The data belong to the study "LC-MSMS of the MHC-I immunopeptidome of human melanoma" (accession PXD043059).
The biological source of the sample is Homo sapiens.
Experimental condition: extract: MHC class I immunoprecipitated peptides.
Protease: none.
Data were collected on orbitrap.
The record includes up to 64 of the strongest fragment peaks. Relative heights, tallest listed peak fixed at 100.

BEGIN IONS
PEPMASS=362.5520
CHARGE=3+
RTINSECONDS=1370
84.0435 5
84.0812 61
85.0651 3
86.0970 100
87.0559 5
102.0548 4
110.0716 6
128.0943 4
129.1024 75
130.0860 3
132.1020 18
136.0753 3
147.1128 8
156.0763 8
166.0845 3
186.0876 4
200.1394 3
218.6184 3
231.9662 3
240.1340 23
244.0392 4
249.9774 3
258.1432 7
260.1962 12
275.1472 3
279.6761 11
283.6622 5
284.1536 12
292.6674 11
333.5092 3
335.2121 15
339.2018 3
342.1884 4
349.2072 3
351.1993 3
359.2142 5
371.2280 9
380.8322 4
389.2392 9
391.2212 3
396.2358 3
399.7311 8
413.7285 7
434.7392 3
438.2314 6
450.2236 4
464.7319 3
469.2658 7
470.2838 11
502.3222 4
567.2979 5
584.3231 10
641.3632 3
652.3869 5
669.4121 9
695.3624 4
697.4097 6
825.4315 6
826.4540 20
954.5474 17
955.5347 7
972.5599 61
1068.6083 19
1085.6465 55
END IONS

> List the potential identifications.
GQRKNIEKL (very strong, 99%)

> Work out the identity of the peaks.
86.0970 imm. L/I
84.0812 imm. K-NH3
1085.6465 precursor
826.4540 b7
132.1020 y1
954.5474 b8
284.1536 b5-NH3^2
260.1962 y2
470.2838 b4
292.6674 b5^2
584.3231 b5
669.4121 a6
371.2280 y3-H2O
389.2392 y3
469.2658 b8-NH3^2
413.7285 b7^2
697.4097 b6
567.2979 b5-NH3
283.6622 b5-H2O^2
87.0559 imm. N
84.0435 imm. E-H2O
186.0876 b2
342.1884 b3
502.3222 y4
102.0548 imm. E
349.2072 b6^2

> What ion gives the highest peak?
The annotation at m/z 86.0970 is imm. L/I, which stands for the immonium ion of leucine or isoleucine.

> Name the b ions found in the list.
b2, b3, b4, b5, b6, b7 and b8.